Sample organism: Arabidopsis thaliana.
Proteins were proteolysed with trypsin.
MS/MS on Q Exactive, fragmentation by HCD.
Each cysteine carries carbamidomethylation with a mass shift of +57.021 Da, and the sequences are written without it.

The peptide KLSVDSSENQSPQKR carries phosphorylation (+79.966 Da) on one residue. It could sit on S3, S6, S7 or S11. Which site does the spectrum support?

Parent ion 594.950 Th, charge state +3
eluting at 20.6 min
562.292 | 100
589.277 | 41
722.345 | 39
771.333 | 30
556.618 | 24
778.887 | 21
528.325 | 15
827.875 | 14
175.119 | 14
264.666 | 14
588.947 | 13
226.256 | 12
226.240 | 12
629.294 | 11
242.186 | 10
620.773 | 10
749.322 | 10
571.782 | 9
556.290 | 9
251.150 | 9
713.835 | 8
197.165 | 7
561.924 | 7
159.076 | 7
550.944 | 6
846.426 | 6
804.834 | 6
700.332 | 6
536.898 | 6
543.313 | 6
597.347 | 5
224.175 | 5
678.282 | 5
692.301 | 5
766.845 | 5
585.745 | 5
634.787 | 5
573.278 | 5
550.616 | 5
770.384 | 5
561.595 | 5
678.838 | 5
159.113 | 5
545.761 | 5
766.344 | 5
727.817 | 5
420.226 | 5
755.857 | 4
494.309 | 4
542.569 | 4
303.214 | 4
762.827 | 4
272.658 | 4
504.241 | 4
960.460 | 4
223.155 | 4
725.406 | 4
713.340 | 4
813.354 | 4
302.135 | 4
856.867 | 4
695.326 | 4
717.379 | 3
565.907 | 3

Modification at S11 explains y5 at 695.326, b8 at 846.426 and b9 at 960.460; modification at S7 does not. On the basis of y5 at 695.326, b8 at 846.426 and b9 at 960.460, the site that fits is S11, not S6. Checked against b5 at 543.313, y10 2+ at 620.773 and b8 at 846.426: S11 fits, no fit for S3. The site of modification is S11; the peptide is KLSVDSSENQS[Phospho]PQKR.

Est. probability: 99%
Matched peaks:
- 175.119: y1
- 303.214: y2
- 528.325: y4
- 264.666: y4 2+
- 695.326: y5
- 620.773: y10 2+
- 678.282: y11 2+
- 727.817: y12 2+
- 771.333: y13 2+
- 827.875: y14 2+
- 242.186: b2
- 543.313: b5
- 717.379: b7
- 846.426: b8
- 960.460: b9
- 597.347: y5-H3PO4
- 725.406: y6-H3PO4
- 420.226: y7-H3PO4 2+
- 571.782: y10-H3PO4 2+
- 629.294: y11-H3PO4 2+
- 722.345: y13-H3PO4 2+
- 762.827: y13-NH3 2+
- 778.887: y14-H3PO4 2+
- 224.175: b2-H2O
- 562.292: precursor-H3PO4 3+
- 588.947: precursor-H2O 3+
- 589.277: precursor-NH3 3+
- 302.135: int. SVD